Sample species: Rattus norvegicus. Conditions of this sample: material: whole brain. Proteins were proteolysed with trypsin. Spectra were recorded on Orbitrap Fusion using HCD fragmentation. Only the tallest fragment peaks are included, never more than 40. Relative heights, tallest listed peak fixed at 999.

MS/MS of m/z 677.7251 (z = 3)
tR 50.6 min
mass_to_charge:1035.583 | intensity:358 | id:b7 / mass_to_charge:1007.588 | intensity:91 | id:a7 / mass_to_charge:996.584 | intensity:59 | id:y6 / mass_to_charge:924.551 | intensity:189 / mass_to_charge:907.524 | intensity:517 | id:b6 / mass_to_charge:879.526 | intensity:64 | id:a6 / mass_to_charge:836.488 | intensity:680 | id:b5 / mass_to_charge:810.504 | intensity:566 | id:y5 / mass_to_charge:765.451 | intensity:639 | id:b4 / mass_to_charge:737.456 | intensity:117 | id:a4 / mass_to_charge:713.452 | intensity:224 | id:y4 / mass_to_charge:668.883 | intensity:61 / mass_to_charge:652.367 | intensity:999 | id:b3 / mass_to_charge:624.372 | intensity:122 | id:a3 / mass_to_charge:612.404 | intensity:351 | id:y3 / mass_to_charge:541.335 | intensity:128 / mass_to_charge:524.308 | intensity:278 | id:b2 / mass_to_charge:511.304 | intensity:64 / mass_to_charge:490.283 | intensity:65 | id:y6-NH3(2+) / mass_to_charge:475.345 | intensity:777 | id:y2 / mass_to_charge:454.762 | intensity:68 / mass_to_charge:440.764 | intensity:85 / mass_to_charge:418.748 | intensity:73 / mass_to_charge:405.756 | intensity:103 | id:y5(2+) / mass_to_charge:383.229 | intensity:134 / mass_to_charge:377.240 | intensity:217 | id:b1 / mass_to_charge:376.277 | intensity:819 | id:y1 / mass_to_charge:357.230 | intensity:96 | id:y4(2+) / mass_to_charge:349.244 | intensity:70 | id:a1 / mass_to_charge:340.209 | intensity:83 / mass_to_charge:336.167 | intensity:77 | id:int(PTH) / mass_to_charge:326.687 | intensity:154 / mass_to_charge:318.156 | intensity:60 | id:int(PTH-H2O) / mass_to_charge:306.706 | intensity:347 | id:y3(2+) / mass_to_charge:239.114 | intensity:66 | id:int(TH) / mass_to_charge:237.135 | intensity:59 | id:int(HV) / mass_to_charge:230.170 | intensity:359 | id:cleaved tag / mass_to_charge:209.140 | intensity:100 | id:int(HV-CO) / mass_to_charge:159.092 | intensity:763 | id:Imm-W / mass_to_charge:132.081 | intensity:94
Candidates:
* [TMT6plex]-FFQLAAQWPTHVK[TMT6plex], probability 99%
Mods: a TMT 6/10/11-plex tag on the N-terminus and a TMT 6/10/11-plex tag on K13; Chemical formula: C93[13C]8H149N21[15N]2O21; Calculated mass: 2030.1507 Da; Matched intensity: 89%; Cleavages seen: 12 of 12; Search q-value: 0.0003; From protein: Phosphofurin acidic cluster sorting protein 1 (Pacs1, O88588); Protein's organism: Rattus norvegicus; Measured neutral mass: 2030.153 Da; Order not shown by the fragments: none